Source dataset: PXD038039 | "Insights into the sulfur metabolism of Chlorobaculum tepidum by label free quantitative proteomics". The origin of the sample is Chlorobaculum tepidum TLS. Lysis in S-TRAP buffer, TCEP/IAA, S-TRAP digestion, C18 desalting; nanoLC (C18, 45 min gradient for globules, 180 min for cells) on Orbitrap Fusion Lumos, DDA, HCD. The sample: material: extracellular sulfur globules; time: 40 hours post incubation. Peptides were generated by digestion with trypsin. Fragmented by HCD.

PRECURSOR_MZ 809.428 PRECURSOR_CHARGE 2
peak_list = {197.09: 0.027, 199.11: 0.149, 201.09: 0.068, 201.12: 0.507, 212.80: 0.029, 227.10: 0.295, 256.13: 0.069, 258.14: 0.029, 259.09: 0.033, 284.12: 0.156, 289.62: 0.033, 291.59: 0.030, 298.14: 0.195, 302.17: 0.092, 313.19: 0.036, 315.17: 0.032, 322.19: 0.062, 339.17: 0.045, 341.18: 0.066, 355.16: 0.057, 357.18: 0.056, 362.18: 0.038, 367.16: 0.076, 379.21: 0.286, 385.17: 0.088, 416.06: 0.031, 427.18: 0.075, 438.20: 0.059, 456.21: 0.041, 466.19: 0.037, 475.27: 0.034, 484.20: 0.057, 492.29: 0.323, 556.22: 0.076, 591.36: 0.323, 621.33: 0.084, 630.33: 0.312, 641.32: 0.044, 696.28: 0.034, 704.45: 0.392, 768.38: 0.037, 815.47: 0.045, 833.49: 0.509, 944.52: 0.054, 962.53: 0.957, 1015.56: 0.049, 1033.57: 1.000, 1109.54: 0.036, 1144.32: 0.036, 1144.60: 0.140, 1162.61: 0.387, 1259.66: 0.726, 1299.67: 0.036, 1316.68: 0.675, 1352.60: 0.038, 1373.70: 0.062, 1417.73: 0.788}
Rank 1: TVTGPEAEELVLGFR - confident
Mods: none
Elemental formula: C72H116N18O24
Calculated monoisotopic mass: 1616.8410 Da
Explained intensity: 91%
Cleavages seen: 12 of 14
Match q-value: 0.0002
Source protein: Peptidase, M16 family (CT1548, Q8KC77)
Position in protein: 302-316
Organism: Chlorobaculum tepidum
Observed mass: 1616.841 Da
Marked peaks:
199.11 → int(PE-28)
201.09 → int(EA)
201.12 → b(2)
227.10 → int(PE)
256.13 → int(TGP)
258.14 → int(VTG)
259.09 → int(EE)
284.12 → int(GPE)
298.14 → int(PEA)
302.17 → b(3)
322.19 → y(2)
341.18 → b(4)-18
355.16 → int(GPEA)
362.18 → y(3)-17
379.21 → y(3)
385.17 → int(TGPE)
427.18 → int(PEAE)
475.27 → y(4)-17
492.29 → y(4)
556.22 → int(PEAEE)
591.36 → y(5)
621.33 → y(11)-18(2+)
630.33 → y(11)(2+)
704.45 → y(6)
815.47 → y(7)-18
833.49 → y(7)
944.52 → y(8)-18
962.53 → y(8)
1015.56 → y(9)-18
1033.57 → y(9)
1144.60 → y(10)-18
1162.61 → y(10)
1259.66 → y(11)
1316.68 → y(12)
1417.73 → y(13)